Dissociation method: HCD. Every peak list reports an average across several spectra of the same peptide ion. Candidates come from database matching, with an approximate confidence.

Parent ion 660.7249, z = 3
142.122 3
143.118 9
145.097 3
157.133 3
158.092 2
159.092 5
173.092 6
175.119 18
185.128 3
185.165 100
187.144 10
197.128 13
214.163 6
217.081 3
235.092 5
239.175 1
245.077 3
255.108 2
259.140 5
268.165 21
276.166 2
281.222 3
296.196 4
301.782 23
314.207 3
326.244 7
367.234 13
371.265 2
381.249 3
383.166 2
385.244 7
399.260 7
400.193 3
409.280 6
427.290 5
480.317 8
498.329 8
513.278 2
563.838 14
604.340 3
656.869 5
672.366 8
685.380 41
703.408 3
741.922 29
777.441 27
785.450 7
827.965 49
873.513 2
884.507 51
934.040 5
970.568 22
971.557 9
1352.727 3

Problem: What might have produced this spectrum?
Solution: LVITALGADRPGIVNTITR (almost certain)

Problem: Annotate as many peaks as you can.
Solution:
int TA-CO: 145.097
int AL-CO: 157.133
y1-NH3+: 158.092
int TA: 173.092
y1+: 175.119
int AL: 185.128
a2+: 185.165
y2-NH3+: 259.140
int PGI: 268.165
y2+: 276.166
int VIT-H2O: 296.196
int VIT: 314.207
b3+: 326.244
int PGIV: 367.234
int VITA: 385.244
int ITAL: 399.260
int GADR: 400.193
b4-H2O+: 409.280
b4+: 427.290
b5-H2O+: 480.317
b5+: 498.329
y10++: 563.838
y5+: 604.340
y12++: 656.869
y13++: 685.380
y6+: 703.408
y14++: 741.922
y15++: 777.441
y16++: 827.965
y8+: 873.513
y17++: 884.507
y18++: 934.040
y9+: 970.568
y9+ iso1: 971.557
y13-NH3+: 1352.727

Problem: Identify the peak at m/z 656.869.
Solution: That peak, m/z 656.869, is y12++: the last 12 residues (ADRPGIVNTITR), charge 2+.

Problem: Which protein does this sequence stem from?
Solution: Glycine cleavage system transcriptional repressor (gcvR, P0A9I3), residues 9 to 27.

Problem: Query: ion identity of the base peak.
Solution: The identity of the m/z 185.165 peak is a2+: the first 2 residues (LV), charge 1+, minus CO.

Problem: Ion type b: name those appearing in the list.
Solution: b3, b4 and b5.